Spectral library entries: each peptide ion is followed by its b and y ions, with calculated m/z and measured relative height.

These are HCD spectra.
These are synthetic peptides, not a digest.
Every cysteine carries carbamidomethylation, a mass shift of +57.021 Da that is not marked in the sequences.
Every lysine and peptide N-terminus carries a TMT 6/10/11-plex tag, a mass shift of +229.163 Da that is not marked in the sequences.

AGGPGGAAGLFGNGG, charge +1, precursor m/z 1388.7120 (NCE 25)
mz 301.207 intensity 17 b1
mz 415.250 intensity 24 b3
mz 569.324 intensity 17 b5
mz 697.383 intensity 57 b7
mz 768.420 intensity 65 b8
mz 825.442 intensity 32 b9
mz 938.526 intensity 100 b10
mz 974.469 intensity 34 y12
mz 1031.490 intensity 27 y13
mz 1085.594 intensity 87 b11
mz 1088.512 intensity 24 y14
mz 1142.616 intensity 41 b12
mz 1256.658 intensity 47 b13

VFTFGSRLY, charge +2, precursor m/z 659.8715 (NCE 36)
mz 182.081 intensity 11 y1
mz 295.165 intensity 12 y2
mz 329.239 intensity 56 b1
mz 476.307 intensity 25 b2
mz 512.792 intensity 61 b7 2+
mz 569.335 intensity 5 b8 2+
mz 577.355 intensity 43 b3
mz 595.320 intensity 12 y5
mz 724.423 intensity 28 b4
mz 742.388 intensity 20 y6
mz 781.445 intensity 33 b5
mz 843.436 intensity 33 y7
mz 868.477 intensity 20 b6
mz 990.504 intensity 100 y8

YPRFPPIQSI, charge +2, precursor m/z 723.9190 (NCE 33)
mz 132.102 intensity 12 y1
mz 219.134 intensity 24 y2
mz 347.193 intensity 13 y3
mz 393.234 intensity 82 b1
mz 445.758 intensity 12 b5 2+
mz 494.284 intensity 21 b6 2+
mz 550.826 intensity 26 b7 2+
mz 557.329 intensity 7 y5
mz 614.856 intensity 100 b8 2+
mz 646.387 intensity 15 b3
mz 654.382 intensity 49 y6
mz 658.372 intensity 39 b9 2+
mz 793.456 intensity 13 b4
mz 801.451 intensity 3 y7
mz 1054.604 intensity 63 y9
mz 1100.645 intensity 18 b7
mz 1228.704 intensity 9 b8

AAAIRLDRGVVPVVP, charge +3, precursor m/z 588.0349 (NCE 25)
mz 116.071 intensity 100 y1
mz 824.017 intensity 100 b14 2+

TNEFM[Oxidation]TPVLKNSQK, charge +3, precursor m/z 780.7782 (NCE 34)
mz 331.218 intensity 17 b1
mz 376.276 intensity 29 y1
mz 445.261 intensity 12 b2
mz 504.334 intensity 8 y2
mz 531.837 intensity 17 y5 2+
mz 574.303 intensity 33 b3
mz 588.379 intensity 21 y6 2+
mz 591.366 intensity 17 y3
mz 686.440 intensity 100 y8 2+
mz 705.409 intensity 29 y4
mz 721.372 intensity 17 b4
mz 736.964 intensity 12 y9 2+
mz 818.463 intensity 8 b10 2+
mz 884.016 intensity 4 y11 2+
mz 969.455 intensity 4 b6
mz 983.029 intensity 4 b13 2+
mz 1175.751 intensity 4 y6
mz 1371.872 intensity 8 y8

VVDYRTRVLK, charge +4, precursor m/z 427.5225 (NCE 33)
mz 329.239 intensity 4 b1
mz 376.276 intensity 4 y1
mz 388.919 intensity 100 y7 3+
mz 423.292 intensity 3 y5 2+
mz 428.307 intensity 2 b2
mz 489.360 intensity 1 y2
mz 543.334 intensity 16 b3

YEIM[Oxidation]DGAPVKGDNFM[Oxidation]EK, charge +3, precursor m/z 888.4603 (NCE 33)
mz 376.276 intensity 38 y1
mz 393.234 intensity 38 b1
mz 505.318 intensity 12 y2
mz 522.276 intensity 50 b2
mz 635.360 intensity 38 b3
mz 721.889 intensity 25 y8 2+
mz 789.934 intensity 25 b10 2+
mz 819.950 intensity 50 y10 2+
mz 875.958 intensity 50 b12 2+
mz 883.979 intensity 100 y12 2+
mz 897.423 intensity 50 b5
mz 913.465 intensity 25 y5
mz 1025.481 intensity 25 b7
mz 1085.513 intensity 12 y7

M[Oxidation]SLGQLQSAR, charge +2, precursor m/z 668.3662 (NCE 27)
mz 175.119 intensity 95 y1
mz 246.156 intensity 17 y2
mz 333.188 intensity 17 y3
mz 377.206 intensity 76 b1
mz 461.247 intensity 20 y4
mz 464.238 intensity 22 b2
mz 574.331 intensity 20 y5
mz 577.322 intensity 45 b3
mz 634.343 intensity 16 b4
mz 759.411 intensity 72 y7
mz 762.402 intensity 46 b5
mz 872.495 intensity 59 y8
mz 875.486 intensity 50 b6
mz 959.527 intensity 100 y9
mz 1003.544 intensity 46 b7
mz 1090.576 intensity 14 b8
mz 1161.614 intensity 40 b9

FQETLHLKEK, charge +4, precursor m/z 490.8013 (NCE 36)
mz 371.578 intensity 35 y5 3+
mz 376.276 intensity 10 y1
mz 377.239 intensity 10 b1
mz 409.273 intensity 3 y6 3+
mz 431.792 intensity 55 y3 2+
mz 442.955 intensity 2 y7 3+
mz 485.962 intensity 3 b8 3+
mz 488.334 intensity 100 y4 2+
mz 493.269 intensity 9 b6 2+
mz 505.297 intensity 27 b2
mz 528.977 intensity 2 b9 3+
mz 549.811 intensity 1 b7 2+
mz 556.863 intensity 77 y5 2+
mz 613.405 intensity 17 y6 2+
mz 634.340 intensity 35 b3
mz 663.929 intensity 6 y7 2+
mz 728.440 intensity 4 b8 2+
mz 735.387 intensity 43 b4
mz 792.480 intensity 2 y9 2+
mz 848.472 intensity 31 b5
mz 862.576 intensity 2 y3
mz 975.660 intensity 2 y4
mz 985.530 intensity 1 b6

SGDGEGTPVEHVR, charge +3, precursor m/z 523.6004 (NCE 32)
mz 175.119 intensity 10 y1
mz 206.127 intensity 1 y3 2+
mz 270.648 intensity 1 y4 2+
mz 274.187 intensity 4 y2
mz 317.202 intensity 1 b1
mz 320.182 intensity 2 y5 2+
mz 368.709 intensity 83 y6 2+
mz 374.224 intensity 2 b2
mz 411.246 intensity 13 y3
mz 419.233 intensity 4 y7 2+
mz 489.251 intensity 19 b3
mz 512.265 intensity 1 y9 2+
mz 540.289 intensity 33 y4
mz 546.272 intensity 26 b4
mz 639.357 intensity 22 y5
mz 675.315 intensity 32 b5
mz 732.336 intensity 51 b6
mz 736.410 intensity 100 y6
mz 833.384 intensity 30 b7
mz 837.458 intensity 2 y7
mz 894.479 intensity 5 y8
mz 1158.548 intensity 1 b10

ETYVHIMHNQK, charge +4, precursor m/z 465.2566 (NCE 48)
mz 359.213 intensity 79 b1
mz 376.276 intensity 61 y1
mz 378.222 intensity 7 y4 2+
mz 430.229 intensity 24 b5 2+
mz 443.742 intensity 1 y5 2+
mz 460.260 intensity 100 b2
mz 486.771 intensity 2 b6 2+
mz 504.334 intensity 19 y2
mz 552.292 intensity 2 b7 2+
mz 618.377 intensity 21 y3
mz 623.324 intensity 77 b3
mz 722.392 intensity 69 b4
mz 755.436 intensity 3 y4
mz 859.451 intensity 9 b5
mz 886.477 intensity 3 y5